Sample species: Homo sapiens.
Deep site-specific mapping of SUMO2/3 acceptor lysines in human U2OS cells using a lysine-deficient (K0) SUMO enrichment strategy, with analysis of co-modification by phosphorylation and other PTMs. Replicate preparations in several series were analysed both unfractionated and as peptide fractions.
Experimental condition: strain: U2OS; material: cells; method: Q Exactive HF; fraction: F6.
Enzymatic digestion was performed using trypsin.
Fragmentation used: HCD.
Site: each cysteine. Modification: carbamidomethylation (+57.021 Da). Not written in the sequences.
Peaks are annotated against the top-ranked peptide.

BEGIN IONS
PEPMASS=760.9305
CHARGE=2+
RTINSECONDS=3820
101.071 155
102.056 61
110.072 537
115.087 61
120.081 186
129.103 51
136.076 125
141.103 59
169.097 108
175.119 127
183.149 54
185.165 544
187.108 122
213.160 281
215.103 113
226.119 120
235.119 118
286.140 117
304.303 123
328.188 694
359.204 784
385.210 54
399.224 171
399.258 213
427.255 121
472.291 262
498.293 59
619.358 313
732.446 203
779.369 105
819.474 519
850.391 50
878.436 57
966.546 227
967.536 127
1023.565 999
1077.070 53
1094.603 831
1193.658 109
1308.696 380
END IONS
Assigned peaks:
- Imm-F, 120.081
- y1, 175.119
- a2, 185.165
- internal VD-CO, 187.108
- b2, 213.160
- internal VD, 215.103
- internal DVA, 286.140
- b3, 328.188
- y3, 359.204
- internal VDVA, 385.210
- a4, 399.258
- b4, 427.255
- y4, 472.291
- b5, 498.293
- y5, 619.358
- y6, 732.446
- y7, 819.474
- y8, 966.546
- y9, 1023.565
- y10, 1094.603
- y12, 1308.696
Rank 1: LVDVAGFSIFIPSR (confidence 99%)
Elemental formula: C72H113N17O19; Precursor error: +4.3 ppm; Bonds covered: 11 of 13; Protein match: DNA polymerase lambda (POLL, Q9UGP5); Protein positions: 124-137; Species: Homo sapiens; Stretches of unproven order: L1-V2, P12-S13